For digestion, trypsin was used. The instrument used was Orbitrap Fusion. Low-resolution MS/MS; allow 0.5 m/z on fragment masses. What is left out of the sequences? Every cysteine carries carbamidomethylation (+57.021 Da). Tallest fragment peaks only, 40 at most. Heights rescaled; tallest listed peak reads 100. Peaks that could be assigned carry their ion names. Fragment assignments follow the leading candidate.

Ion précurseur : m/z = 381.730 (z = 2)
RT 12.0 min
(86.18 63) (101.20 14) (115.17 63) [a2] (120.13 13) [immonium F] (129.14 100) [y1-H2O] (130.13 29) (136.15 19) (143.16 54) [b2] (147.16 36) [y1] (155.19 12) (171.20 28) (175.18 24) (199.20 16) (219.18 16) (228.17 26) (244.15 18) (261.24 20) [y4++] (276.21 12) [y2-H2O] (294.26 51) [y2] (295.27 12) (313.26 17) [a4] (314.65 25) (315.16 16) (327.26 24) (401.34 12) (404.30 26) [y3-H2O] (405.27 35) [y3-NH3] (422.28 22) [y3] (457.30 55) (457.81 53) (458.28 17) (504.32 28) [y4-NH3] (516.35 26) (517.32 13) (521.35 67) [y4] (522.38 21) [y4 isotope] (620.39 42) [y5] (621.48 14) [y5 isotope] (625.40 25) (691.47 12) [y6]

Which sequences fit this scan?
AAVVQFK
Reliability: 0.99
Alternative assignments: n/a

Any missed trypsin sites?
No, none.

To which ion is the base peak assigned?
The signal at m/z 129.14 is annotated y1-H2O: the last residue (K), charge 1+ after loss of water.